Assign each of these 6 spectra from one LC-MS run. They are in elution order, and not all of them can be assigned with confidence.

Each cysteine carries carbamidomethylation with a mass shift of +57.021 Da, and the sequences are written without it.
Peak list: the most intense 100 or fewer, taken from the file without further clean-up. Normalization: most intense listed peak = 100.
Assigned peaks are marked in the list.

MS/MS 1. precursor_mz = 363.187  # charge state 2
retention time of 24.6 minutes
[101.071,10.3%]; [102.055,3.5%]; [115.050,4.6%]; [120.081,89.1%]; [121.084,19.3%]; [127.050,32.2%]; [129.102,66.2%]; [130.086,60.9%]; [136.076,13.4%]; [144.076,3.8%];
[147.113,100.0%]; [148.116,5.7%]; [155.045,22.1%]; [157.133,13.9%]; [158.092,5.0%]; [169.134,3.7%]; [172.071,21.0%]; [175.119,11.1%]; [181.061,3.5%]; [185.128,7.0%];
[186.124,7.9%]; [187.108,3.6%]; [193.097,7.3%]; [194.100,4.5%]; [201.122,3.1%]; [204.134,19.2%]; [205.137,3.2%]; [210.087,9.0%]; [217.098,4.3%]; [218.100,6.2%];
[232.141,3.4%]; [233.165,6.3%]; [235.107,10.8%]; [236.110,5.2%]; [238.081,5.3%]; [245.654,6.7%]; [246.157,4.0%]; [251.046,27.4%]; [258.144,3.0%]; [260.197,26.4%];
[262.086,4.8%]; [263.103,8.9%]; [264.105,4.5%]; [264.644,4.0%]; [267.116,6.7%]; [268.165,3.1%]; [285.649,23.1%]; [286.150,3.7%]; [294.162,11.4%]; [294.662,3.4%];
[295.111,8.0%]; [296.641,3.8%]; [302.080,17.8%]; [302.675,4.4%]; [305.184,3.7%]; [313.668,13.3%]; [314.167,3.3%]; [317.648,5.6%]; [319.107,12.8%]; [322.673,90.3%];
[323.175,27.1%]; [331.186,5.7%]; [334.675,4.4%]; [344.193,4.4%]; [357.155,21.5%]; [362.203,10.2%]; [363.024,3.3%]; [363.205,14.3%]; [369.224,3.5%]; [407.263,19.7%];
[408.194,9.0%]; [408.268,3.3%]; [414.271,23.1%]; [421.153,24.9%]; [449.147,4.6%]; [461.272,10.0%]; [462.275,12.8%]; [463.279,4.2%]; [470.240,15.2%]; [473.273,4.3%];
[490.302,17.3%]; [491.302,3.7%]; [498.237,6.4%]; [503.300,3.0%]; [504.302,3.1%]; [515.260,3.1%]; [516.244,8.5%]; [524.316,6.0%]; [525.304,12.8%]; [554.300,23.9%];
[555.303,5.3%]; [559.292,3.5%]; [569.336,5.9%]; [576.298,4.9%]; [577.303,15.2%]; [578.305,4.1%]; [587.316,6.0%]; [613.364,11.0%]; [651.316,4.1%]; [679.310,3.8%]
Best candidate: none found
Neutral mass: 724.359 Da

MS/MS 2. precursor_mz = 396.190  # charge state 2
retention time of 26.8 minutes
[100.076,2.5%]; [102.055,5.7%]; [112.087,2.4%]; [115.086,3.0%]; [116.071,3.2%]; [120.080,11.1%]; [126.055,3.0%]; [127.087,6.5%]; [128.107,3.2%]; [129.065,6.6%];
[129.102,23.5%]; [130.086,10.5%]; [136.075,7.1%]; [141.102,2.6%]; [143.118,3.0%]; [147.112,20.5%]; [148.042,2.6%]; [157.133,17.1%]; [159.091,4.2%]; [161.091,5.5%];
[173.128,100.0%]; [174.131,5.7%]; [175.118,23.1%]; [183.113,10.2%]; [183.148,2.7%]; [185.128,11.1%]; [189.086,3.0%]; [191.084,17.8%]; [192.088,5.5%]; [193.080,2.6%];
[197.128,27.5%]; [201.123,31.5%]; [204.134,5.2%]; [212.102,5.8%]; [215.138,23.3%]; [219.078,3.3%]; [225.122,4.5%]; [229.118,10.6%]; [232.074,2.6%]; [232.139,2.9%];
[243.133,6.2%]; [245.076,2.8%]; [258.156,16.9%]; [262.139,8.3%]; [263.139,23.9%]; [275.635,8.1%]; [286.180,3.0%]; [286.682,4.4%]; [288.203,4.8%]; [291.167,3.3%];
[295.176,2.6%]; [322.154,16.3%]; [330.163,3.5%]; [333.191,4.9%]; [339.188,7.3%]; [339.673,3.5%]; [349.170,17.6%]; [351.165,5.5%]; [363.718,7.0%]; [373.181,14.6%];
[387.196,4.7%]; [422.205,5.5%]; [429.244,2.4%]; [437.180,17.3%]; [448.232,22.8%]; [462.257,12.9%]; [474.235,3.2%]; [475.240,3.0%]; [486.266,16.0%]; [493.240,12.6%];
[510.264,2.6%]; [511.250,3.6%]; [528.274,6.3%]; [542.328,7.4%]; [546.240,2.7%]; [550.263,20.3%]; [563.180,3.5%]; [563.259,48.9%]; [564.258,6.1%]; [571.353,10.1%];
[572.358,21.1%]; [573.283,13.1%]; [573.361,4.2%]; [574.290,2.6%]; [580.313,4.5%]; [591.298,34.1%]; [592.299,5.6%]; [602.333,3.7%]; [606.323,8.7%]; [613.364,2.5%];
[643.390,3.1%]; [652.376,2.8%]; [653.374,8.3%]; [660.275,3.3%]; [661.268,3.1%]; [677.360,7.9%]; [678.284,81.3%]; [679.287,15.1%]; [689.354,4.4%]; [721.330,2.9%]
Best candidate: none found
Neutral mass: 790.365 Da

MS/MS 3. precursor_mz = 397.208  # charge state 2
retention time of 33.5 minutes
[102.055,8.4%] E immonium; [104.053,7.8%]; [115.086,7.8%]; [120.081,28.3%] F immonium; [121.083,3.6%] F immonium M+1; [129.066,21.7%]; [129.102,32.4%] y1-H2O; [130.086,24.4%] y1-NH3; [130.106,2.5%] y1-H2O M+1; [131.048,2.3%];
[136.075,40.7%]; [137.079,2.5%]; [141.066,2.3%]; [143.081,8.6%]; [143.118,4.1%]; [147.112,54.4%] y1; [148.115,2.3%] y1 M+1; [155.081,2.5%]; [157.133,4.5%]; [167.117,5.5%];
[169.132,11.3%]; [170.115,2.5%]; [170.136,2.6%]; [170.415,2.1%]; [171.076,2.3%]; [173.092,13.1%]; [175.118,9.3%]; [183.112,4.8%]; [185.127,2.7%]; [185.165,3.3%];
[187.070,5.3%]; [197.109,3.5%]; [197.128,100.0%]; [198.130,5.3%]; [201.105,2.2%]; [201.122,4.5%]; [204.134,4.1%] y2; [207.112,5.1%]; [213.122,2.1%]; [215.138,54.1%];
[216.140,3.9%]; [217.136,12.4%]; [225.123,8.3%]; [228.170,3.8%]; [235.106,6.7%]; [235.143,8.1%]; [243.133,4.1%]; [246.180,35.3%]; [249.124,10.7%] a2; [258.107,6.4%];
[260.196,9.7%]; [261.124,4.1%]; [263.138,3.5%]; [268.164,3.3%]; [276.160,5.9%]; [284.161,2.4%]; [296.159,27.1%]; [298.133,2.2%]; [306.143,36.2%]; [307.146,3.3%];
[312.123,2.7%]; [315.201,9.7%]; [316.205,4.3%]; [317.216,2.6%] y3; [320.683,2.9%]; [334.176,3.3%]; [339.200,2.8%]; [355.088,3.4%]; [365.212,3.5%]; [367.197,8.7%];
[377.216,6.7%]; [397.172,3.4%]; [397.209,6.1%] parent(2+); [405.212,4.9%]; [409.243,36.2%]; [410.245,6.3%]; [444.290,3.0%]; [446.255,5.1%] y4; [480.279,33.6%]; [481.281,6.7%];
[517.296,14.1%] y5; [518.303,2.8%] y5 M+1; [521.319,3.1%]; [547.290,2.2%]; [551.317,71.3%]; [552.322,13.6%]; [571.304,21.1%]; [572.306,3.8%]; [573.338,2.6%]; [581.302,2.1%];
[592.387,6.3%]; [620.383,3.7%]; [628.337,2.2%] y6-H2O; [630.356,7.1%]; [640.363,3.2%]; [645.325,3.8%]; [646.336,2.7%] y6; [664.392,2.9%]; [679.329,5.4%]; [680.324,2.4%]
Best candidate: FEAEIGK - very likely
Modified residues: none
Share of listed intensity explained: 20%
Neutral mass: 792.401 Da

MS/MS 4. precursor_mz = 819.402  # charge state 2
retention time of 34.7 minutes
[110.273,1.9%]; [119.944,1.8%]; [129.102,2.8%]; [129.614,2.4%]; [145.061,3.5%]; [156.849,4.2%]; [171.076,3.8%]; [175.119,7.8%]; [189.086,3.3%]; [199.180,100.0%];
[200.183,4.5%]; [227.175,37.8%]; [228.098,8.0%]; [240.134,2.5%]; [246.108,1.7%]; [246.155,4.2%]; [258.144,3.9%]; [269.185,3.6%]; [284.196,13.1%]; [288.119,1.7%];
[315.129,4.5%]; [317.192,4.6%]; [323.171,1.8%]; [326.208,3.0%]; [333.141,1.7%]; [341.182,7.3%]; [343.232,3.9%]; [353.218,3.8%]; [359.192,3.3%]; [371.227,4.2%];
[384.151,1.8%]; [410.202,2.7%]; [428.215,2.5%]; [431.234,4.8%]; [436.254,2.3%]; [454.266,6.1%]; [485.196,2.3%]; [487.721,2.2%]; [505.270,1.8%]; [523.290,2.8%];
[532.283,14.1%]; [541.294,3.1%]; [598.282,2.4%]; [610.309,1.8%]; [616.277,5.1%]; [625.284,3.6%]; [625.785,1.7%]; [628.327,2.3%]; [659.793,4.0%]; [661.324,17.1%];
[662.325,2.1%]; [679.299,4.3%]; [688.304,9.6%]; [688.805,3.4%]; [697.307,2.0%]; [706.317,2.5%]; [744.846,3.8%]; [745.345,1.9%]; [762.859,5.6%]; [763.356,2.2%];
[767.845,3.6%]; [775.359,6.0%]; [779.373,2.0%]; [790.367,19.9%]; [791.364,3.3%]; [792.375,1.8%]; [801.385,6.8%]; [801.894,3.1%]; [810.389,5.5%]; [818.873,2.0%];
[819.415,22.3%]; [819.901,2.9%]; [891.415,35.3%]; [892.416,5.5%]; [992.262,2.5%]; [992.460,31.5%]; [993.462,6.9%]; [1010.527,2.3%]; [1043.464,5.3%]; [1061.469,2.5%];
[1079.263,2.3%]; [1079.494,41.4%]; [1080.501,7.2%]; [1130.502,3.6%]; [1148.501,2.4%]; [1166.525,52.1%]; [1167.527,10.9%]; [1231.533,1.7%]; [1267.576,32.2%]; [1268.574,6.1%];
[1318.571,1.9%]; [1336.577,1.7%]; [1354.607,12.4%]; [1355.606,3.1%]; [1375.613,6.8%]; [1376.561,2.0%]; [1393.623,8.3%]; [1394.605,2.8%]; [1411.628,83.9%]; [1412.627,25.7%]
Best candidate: none found
Neutral mass: 1636.789 Da

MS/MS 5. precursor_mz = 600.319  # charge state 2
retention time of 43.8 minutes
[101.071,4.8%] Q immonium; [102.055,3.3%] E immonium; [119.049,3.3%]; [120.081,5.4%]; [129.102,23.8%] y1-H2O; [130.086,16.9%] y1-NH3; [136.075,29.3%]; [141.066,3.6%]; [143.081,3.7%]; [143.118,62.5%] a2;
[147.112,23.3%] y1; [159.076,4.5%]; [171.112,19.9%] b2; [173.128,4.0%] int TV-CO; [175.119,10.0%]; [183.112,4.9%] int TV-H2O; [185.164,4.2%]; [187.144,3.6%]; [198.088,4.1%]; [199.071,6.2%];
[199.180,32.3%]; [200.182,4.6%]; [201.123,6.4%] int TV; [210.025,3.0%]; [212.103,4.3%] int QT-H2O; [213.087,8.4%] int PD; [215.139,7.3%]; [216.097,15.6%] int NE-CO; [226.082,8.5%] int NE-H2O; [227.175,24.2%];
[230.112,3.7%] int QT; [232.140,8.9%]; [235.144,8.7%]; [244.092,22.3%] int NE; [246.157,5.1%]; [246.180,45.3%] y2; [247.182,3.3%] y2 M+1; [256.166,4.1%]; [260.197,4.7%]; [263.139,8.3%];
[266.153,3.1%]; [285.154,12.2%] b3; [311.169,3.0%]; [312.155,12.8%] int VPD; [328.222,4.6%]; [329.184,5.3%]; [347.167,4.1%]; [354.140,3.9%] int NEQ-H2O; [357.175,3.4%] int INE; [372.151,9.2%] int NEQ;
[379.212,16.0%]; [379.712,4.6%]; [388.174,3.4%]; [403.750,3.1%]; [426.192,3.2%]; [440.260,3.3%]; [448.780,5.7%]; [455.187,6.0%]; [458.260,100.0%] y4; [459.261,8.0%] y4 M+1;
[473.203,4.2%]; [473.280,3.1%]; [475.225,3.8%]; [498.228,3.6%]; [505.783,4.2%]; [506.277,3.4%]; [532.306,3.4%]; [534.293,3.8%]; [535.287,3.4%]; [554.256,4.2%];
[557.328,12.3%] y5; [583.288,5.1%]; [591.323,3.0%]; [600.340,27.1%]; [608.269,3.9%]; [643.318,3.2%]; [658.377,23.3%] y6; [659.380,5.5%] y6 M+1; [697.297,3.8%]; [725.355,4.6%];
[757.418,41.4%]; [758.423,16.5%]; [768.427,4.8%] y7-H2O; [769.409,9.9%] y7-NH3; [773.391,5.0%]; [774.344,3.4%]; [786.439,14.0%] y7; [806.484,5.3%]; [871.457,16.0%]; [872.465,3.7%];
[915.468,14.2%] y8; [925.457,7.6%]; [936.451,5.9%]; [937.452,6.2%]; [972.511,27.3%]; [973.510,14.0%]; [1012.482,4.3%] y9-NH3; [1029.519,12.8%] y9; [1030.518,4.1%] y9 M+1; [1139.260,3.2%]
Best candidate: GINEQTVPDVK - near certain
Modified residues: none
Share of listed intensity explained: 52%
Neutral mass: 1198.623 Da
Probable co-eluting peptide: VYYANLQDGR [z=2] - y1 175.119, y2 232.140, b2 263.139, y3 347.167, y4 475.225, y7 773.391, y8 936.451

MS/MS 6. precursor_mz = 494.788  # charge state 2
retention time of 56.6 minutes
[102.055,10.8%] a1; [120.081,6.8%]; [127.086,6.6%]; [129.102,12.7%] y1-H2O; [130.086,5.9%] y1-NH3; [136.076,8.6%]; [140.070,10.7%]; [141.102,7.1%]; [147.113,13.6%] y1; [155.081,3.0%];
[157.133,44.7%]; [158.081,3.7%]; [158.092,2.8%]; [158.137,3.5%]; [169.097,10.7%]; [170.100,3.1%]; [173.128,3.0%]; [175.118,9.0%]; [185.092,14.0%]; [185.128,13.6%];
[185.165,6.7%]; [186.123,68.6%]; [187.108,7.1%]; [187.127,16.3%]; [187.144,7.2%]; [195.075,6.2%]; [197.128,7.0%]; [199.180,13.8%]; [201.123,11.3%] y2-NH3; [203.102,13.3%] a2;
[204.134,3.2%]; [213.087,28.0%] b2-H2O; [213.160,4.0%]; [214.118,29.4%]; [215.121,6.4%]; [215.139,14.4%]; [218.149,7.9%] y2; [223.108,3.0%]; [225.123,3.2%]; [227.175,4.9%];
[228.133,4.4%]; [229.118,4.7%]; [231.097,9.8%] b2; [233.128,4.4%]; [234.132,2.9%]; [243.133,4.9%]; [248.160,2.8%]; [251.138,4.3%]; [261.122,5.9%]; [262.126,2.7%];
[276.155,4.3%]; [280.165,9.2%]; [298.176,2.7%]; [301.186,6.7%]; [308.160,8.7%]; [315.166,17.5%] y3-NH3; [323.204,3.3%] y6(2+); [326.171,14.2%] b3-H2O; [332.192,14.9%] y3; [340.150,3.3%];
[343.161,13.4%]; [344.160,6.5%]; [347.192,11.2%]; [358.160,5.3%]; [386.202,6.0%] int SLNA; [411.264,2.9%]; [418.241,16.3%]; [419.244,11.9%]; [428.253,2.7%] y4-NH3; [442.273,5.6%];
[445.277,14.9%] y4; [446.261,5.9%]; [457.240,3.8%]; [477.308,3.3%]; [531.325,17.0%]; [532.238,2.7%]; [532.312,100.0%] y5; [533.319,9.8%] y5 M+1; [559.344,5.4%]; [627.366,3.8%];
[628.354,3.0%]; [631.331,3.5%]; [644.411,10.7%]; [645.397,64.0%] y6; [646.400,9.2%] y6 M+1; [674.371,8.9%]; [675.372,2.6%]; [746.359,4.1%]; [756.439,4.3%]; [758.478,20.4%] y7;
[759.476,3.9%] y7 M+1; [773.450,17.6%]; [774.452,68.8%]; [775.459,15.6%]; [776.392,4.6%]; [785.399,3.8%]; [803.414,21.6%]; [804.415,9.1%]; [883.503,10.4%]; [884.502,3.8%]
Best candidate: ETLISLNAK - near certain
Modified residues: none
Share of listed intensity explained: 35%
Neutral mass: 987.561 Da

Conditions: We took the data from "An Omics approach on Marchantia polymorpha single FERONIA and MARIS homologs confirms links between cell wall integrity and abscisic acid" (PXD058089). The sample material stems from Marchantia polymorpha. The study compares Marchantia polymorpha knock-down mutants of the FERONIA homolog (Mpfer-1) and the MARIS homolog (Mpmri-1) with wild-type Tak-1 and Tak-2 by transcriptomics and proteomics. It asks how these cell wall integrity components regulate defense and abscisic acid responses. Sample details: run type: fraction series; material: thallus with rhizoids; pooled conditions: Tak-1, Tak-2, Mpfer-1, Mpmri-1; extract: strong cation exchange fractionation; fraction: SCX fraction 5. The enzyme used for digestion was trypsin. Data were collected with HCD fragmentation on Q Exactive Plus.